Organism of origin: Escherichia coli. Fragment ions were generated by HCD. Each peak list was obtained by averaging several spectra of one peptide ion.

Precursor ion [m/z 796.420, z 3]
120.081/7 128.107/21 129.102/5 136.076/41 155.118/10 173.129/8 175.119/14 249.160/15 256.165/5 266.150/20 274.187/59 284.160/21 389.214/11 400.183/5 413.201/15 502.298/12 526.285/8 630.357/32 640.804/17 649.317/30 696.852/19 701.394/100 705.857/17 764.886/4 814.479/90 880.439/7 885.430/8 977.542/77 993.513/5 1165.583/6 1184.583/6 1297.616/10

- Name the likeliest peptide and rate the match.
  [+42.0106]-LQELKDELGDNLYIAQLDVR
How sure: high

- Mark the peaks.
  128.107 [a1], 136.076 [immonium Y], 175.119 [y1], 256.165 [a2], 266.150 [b2-H2O], 274.187 [y2], 284.160 [b2], 389.214 [y3], 400.183 [internal LGDN], 413.201 [b3], 502.298 [y4], 526.285 [b4], 630.357 [y5], 640.804 [b11-NH3²⁺], 649.317 [b11²⁺], 696.852 [b12-H2O²⁺], 701.394 [y6], 705.857 [b12²⁺], 814.479 [y7], 880.439 [b7-H2O], 977.542 [y8], 1165.583 [b10-H2O], 1297.616 [b11]

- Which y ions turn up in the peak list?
  y1, y2, y3, y4, y5, y6, y7 and y8.

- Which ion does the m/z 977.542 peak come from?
  m/z 977.542 represents y8, namely the last 8 residues (YIAQLDVR), charge 1+.

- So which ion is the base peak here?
  m/z: 701.394 | Ion: y6 | Description: the last 6 residues (AQLDVR), charge 1+

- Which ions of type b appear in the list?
  b2, b3, b4, b11 and b12.